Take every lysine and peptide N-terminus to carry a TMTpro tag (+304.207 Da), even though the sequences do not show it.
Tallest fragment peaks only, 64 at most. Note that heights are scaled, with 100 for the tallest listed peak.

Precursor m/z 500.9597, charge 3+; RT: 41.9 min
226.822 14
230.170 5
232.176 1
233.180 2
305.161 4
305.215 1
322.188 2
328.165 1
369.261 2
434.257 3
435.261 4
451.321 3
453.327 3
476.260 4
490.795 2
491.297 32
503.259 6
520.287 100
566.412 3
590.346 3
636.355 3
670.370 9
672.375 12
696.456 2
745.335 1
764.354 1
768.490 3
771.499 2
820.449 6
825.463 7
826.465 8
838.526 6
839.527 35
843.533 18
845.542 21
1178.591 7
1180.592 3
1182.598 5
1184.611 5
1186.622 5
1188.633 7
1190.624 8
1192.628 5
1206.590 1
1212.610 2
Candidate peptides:
#1 KEDPTFR	likely
Measured neutral mass: 1499.857 Da
Annotation:
305.161 y2-NH3
305.215 cleaved tag
322.188 y2
369.261 b1^2+
491.297 b3^2+
503.259 y4-NH3
520.287 y4
590.346 b5^2+
764.354 y6

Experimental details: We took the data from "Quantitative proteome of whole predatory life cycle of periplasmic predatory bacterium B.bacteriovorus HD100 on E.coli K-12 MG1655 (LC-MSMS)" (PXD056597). The sample comes from Bdellovibrio bacteriovorus HD100. Recorded for this sample: strain: HD100 and K-12 MG1655; material: cell pellet; genotype: wild type; medium: Ca/HEPES buffer. Proteolytic enzyme: trypsin. The data come from Orbitrap Fusion Lumos.